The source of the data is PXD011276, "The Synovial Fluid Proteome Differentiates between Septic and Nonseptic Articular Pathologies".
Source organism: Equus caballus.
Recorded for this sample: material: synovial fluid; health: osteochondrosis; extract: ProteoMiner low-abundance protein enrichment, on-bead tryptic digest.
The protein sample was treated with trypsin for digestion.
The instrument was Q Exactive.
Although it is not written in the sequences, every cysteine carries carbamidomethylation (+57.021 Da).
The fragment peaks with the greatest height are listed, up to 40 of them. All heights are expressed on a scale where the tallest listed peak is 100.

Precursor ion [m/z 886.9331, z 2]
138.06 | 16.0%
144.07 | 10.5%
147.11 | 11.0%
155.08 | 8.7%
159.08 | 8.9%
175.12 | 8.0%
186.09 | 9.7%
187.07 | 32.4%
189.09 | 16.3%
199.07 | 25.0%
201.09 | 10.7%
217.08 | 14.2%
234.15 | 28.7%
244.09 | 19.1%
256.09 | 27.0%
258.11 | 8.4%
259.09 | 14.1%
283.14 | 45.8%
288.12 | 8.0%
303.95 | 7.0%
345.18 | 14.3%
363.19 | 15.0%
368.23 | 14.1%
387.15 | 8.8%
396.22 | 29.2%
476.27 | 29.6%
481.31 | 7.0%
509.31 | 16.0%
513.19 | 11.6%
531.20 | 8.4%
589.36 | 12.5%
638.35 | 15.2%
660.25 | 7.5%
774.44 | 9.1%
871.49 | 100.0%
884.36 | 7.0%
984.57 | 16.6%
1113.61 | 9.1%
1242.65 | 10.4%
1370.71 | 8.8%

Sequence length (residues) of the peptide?
17 residues.

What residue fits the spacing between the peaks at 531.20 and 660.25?
The gap is 129.05, which matches glutamate (E), residue mass 129.04.

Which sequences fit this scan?
1. DTGEGAEELPGQILESK (confident, 99%)

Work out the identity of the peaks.
147.11 y1 | 234.15 y2 | 363.19 y3 | 476.27 y4 | 589.36 y5 | 774.44 y7 | 871.49 y8 | 984.57 y9 | 1113.61 y10 | 1242.65 y11 | 1370.71 y13 | 217.08 b2 | 531.20 b6 | 660.25 b7 | 345.18 y3-18 | 199.07 b2-18 | 256.09 b3-18 | 513.19 b6-18 | 884.36 b9-18 | 189.09 a2 | 155.08 internal PG | 159.08 internal TG | 186.09 internal GQ | 187.07 internal GE | 201.09 internal AE | 244.09 internal GEG | 258.11 internal EGA | 259.09 internal EE | 283.14 internal PGQ | 288.12 internal TGE | 387.15 internal EGAE | 396.22 internal LPGQ | 509.31 internal PGQIL | 638.35 internal PGQILE

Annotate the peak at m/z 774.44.
m/z 774.44 is assigned as y7, that is, the last 7 residues (GQILESK), charge 1+.

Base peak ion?
m/z 871.49 is identified as y8, representing the last 8 residues (PGQILESK), charge 1+.

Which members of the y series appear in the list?
y1, y2, y3, y4, y5, y7, y8, y9, y10, y11 and y13.